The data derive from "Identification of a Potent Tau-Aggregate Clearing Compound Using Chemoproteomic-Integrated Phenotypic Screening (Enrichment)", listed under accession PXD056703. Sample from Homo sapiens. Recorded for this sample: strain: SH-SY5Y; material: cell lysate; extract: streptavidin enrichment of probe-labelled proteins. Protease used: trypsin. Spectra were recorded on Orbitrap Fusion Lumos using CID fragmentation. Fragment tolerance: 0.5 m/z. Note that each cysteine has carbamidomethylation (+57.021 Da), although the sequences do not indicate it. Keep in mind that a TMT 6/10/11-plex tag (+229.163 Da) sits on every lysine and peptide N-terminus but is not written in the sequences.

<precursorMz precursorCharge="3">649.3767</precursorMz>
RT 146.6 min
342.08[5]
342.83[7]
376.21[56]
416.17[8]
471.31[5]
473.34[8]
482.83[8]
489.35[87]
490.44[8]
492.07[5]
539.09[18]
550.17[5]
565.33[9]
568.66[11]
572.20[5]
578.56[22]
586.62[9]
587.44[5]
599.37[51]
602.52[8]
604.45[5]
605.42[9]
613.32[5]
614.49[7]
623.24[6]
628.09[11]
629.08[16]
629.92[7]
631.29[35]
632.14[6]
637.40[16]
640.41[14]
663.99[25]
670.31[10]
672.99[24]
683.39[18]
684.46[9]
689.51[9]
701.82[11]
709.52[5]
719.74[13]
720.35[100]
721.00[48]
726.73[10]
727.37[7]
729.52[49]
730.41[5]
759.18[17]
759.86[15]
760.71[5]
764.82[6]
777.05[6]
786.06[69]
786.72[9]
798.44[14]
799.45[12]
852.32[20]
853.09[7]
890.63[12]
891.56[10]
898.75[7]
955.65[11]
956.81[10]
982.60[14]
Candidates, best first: {"IYNQSFFQSLLK": "99%"}
Molecular formula: C87[13C]8H146N18[15N]2O23
Intensity explained: 40%
Bonds covered: 7 of 11
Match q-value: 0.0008
Organism: Homo sapiens
Measured neutral mass: 1945.108 Da
Ions assigned: y1 = 376.21; y2-H2O = 471.31; y6(2+) or b6-H2O(2+) = 482.83; y2 = 489.35; y2 iso1 = 490.44; b7(2+) = 565.33; y3 = 602.52; y9(2+) or b9-H2O(2+) = 663.99; b9(2+) = 672.99; y4 = 689.51; y10(2+) = 721.00; b10(2+) = 729.52; b11-H2O(2+) = 777.05; b11(2+) = 786.06; b6 = 982.60